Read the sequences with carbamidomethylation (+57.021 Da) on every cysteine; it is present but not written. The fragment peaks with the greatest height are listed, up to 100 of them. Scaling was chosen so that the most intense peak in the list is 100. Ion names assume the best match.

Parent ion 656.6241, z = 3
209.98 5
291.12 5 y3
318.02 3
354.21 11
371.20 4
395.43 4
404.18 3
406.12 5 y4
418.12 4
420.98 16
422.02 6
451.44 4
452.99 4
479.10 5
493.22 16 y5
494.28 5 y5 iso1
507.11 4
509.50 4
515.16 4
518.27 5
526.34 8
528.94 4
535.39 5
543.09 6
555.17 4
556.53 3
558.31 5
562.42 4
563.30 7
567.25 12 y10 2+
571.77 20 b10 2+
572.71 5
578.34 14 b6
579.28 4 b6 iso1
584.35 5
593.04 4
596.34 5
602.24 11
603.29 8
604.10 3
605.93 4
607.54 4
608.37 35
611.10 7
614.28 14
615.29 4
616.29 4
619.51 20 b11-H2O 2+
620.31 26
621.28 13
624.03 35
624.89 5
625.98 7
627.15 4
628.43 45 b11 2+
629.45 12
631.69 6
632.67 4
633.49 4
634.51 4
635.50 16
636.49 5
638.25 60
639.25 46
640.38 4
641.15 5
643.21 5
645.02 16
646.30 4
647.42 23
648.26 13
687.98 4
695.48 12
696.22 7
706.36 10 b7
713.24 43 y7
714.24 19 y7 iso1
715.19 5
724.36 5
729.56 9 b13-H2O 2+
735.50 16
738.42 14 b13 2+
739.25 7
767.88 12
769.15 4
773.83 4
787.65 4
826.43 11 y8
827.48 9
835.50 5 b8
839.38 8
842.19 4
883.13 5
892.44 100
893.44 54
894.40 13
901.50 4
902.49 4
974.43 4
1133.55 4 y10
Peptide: GHINGVQECM(ox)IGYSDSGK, probability 99%
Modifications: oxidation on M10 | Chemical formula: C80H126N24O30S2 | Mass error: -0.4 ppm | Share of listed intensity explained: 24% | Bond coverage: 8 of 17 | Residues the ladder does not order: G1-V6, C9-M10, G12-Y13, S16-K18

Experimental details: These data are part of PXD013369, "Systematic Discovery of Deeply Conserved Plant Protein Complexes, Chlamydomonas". Taxon: Chlamydomonas reinhardtii. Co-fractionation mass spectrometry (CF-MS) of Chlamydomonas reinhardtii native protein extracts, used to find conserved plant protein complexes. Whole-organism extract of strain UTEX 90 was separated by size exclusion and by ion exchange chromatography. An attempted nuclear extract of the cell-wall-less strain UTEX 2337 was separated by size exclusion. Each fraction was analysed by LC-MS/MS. The sample: run type: fraction series; strain: UTEX 2337 (cell wall-less); material: whole cells; extract: nuclear extract (CelLytic PN kit); method: size exclusion fractionation (BioSep-SEC-s4000), Orbitrap Fusion; fraction: 14. Proteins were subjected to digestion with trypsin. Fragments were measured at unit resolution, so match them within 0.5 m/z.